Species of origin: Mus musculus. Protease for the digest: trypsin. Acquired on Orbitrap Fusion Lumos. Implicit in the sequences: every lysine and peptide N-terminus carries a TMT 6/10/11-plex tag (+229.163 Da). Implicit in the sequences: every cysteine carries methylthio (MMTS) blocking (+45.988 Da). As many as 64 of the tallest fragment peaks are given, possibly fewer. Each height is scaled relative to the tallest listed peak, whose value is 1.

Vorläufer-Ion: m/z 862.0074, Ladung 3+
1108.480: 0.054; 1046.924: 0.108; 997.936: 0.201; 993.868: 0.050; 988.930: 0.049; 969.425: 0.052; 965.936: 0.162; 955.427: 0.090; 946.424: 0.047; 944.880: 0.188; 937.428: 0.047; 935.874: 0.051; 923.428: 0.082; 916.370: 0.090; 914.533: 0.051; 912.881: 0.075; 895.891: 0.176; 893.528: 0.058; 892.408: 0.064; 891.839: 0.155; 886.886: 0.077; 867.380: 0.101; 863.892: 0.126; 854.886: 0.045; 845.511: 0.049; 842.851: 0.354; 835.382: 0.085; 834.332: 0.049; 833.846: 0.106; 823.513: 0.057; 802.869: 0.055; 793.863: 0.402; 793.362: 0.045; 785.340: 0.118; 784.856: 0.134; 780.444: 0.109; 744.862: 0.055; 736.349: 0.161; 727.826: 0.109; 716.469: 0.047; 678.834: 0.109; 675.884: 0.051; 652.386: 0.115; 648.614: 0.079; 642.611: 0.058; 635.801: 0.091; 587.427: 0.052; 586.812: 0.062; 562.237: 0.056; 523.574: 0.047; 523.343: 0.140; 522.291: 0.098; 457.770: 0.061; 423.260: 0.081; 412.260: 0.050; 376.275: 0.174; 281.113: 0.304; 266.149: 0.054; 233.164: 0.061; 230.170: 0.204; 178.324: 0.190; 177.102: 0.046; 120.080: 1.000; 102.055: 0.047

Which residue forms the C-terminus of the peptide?
Aspartate, written D.

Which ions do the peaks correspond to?
imm(E) 102.055
imm(F) 120.080
tag ion 230.170
y2 281.113
b3²⁺ 423.260
b4-H3PO4²⁺ 457.770
b5-H3PO4²⁺ 522.291
b6-H3PO4²⁺ 586.812
b1 587.427
b6²⁺ 635.801
b2 716.469
b8-H3PO4²⁺ 727.826
b9-H3PO4²⁺ 785.340
b9²⁺ 834.332
b10-H3PO4²⁺ 842.851
b3 845.511
b10²⁺ 891.839
b4-H3PO4 914.533
b11-H3PO4²⁺ 916.370
b12-H3PO4²⁺ 944.880
b12²⁺ 993.868
b14-H3PO4²⁺ 1046.924

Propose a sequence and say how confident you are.
KEES[Phospho]EES[Phospho]DDDM[Oxidation]GFGLFD (prob. 0.99)

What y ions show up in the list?
y2.

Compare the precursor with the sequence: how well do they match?
From the calculated m/z, 862.0091, an error of -2.0 ppm follows.

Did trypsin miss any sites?
Yes; the enzyme missed 1, after K1.